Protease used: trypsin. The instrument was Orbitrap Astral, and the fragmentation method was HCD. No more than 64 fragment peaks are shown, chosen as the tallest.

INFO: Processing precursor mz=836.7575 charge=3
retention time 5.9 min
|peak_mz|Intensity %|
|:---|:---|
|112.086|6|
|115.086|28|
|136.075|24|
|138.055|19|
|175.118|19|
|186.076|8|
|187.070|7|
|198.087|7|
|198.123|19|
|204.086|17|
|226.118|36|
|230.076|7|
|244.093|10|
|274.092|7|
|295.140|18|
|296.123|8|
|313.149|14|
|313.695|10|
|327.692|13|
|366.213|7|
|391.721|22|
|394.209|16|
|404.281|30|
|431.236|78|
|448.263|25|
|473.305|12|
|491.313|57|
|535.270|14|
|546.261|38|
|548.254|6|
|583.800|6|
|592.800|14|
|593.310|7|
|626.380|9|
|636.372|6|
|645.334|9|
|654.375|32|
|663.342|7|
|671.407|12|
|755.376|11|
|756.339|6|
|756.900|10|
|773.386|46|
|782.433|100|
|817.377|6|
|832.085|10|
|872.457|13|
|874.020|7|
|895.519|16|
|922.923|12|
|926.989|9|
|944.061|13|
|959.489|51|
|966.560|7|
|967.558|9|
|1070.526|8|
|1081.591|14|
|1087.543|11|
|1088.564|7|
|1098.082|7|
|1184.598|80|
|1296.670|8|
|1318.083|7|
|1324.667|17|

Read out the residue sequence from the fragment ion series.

With m/z 836.7575 and charge 3+, the precursor has a neutral mass of 2507.251 Da.

For the y series, read from the C-terminus and start from water plus a proton (19.018):
y1 175.118: +156.100 = R
y ion 431.236: +256.118 = a gap consistent with Q + Q
y ion 546.261: +115.025 = D
y ion 645.334: +99.073 = V
y ion 773.386: +128.052 = Q
y ion 872.457: +99.071 = V
y ion 959.489: +87.032 = S
y ion 1087.543: +128.054 = Q
y ion 1184.598: +97.055 = P
What is left from the last y ion to MH+: 1323.66 = residues left unassigned

Stepping through the b ions from the N-terminus, beginning from a proton (1.007):
b1 404.281: +403.274 = V with the terminal +304.21
b2 491.313: +87.032 = S
b3 654.375: +163.062 = Y
b4 782.433: +128.058 = Q
b5 895.519: +113.086 = L/I
b6 966.560: +71.041 = A
b7 1081.591: +115.031 = D
b ion 1324.667: +243.076 = a gap consistent with D + Q, or E + N

The steps fix (tmtpro)-VSYQLAD{243.076}PQSVQVD{256.118}R, where a mass stands for residues that they leave open. I and L are not distinguished.

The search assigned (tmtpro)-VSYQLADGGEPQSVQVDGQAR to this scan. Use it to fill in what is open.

- GGE: calculated 243.086, observed 243.076
- GQA: calculated 256.117, observed 256.118
The peptide's calculated mass is 2507.258 Da.

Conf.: 99%
Annotated peaks: 782.43: b4+ | 1184.60: y11+ | 431.24: y4+ | 491.31: b2+ | 959.49: y9+ | 773.39: y7+ | 546.26: y5+ | 226.12: int(PQ) | 654.38: b3+ | 404.28: b1+ | 136.08: imm Y | 198.12: int(PQ-CO) | 175.12: y1+ | 295.14: int(PQS-H2O) | 1324.67: b10+ | 895.52: b5+ | 535.27: y10-H2O++ | 592.80: y11++ | 1081.59: b7+ | 313.15: int(PQS) | 872.46: y8+ | 473.31: b2-H2O+ | 755.38: y7-H2O+ | 1087.54: y10+ | 244.09: int(ADG) | 645.33: y6+ | 626.38: a3+ | 967.56: b6+ isotope | 1296.67: a10+ | 1070.53: y10-NH3+ | 966.56: b6+ | 230.08: int(DGG) | 187.07: int(AD) | 636.37: b3-H2O+ | 112.09: imm R-NH3 | 583.80: y11-H2O++